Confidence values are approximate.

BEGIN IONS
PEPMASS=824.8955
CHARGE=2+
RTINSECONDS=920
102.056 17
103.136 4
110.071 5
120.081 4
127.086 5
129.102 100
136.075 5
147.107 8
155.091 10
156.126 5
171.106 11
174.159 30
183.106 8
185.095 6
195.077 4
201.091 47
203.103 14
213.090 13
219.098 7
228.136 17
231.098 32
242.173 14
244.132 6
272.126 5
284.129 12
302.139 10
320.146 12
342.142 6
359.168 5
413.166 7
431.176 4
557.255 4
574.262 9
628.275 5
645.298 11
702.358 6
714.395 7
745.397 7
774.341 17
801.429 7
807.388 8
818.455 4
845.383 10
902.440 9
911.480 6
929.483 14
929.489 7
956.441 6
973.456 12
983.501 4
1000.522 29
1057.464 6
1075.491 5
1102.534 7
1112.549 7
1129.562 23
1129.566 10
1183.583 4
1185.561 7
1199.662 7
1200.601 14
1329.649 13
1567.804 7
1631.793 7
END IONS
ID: NLKPFNSQAEAETEA
ID confidence: very high, 99%
PTMs: none | Molecular formula: C70H109N19O27 | Calculated monoisotopic mass: 1647.7740 Da | Precursor mass error: +1.5 ppm | Order taken from the database: N1-L2, K3-N6, E14-A15
Identified fragments: imm E = 102.056, imm F = 120.081, y2 = 219.098, b2 = 228.136, internal AEA = 272.126, y3-H2O = 302.139, y3 = 320.146, y4-H2O = 431.176, internal PFNSQ = 574.262, internal PFNSQA = 645.298, b6 = 714.395, b7 = 801.429, b8-H2O = 911.480, b8 = 929.483, b9-NH3 = 983.501, b9 = 1000.522, b10-NH3 = 1112.549, b10 = 1129.562, b11-NH3 = 1183.583, b11 = 1200.601, b12 = 1329.649

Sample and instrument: The proteins underwent trypsin digestion.